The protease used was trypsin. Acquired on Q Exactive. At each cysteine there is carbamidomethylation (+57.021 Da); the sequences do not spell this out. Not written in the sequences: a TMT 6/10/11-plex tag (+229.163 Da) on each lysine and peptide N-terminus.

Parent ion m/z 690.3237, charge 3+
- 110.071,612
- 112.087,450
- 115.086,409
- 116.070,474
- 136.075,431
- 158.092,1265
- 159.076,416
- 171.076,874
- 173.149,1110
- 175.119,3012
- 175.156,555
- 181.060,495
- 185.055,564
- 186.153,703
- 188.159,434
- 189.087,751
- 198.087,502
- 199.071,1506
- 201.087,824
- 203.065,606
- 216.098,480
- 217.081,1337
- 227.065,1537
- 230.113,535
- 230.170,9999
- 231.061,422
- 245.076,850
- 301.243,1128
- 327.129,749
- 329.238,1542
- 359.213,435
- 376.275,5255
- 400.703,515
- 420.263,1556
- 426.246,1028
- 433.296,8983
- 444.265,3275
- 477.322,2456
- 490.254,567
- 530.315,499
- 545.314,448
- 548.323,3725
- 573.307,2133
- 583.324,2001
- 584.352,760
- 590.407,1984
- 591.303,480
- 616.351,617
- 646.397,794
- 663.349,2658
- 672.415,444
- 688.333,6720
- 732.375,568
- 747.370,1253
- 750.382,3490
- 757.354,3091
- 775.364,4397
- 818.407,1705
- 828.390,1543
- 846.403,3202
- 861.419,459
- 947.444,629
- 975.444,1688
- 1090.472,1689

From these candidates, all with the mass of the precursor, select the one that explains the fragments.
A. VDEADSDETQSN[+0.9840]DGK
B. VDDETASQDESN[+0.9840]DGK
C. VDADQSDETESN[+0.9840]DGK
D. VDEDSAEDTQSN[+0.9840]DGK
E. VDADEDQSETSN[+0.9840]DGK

Chosen: D (VDEDSAEDTQSN[+0.9840]DGK). Matching b and y ions: 11 for A, 9 for B, 7 for C, 13 for D and 7 for E.

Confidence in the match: 0.99
Explained peaks:
mz,ion
376.275,y1
433.296,y2
548.323,y3
663.349,y4
750.382,y5
329.238,b1
444.265,b2
573.307,b3
688.333,b4
775.364,b5
846.403,b6
975.444,b7
1090.472,b8
530.315,y3-H2O
732.375,y5-H2O
861.419,y6-NH3
757.354,b5-H2O
828.390,b6-H2O
301.243,a1
545.314,a3
747.370,a5
818.407,a6
947.444,a7
159.076,int. SA
185.055,int. DS-H2O
189.087,int. DT-CO
198.087,int. QS-H2O
199.071,int. DT-H2O
201.087,int. AE
203.065,int. DS
216.098,int. QS
217.081,int. DT
227.065,int. DE-H2O
230.113,int. TQ
231.061,int. N[+0.9840]D
245.076,int. DE
230.170,tag ion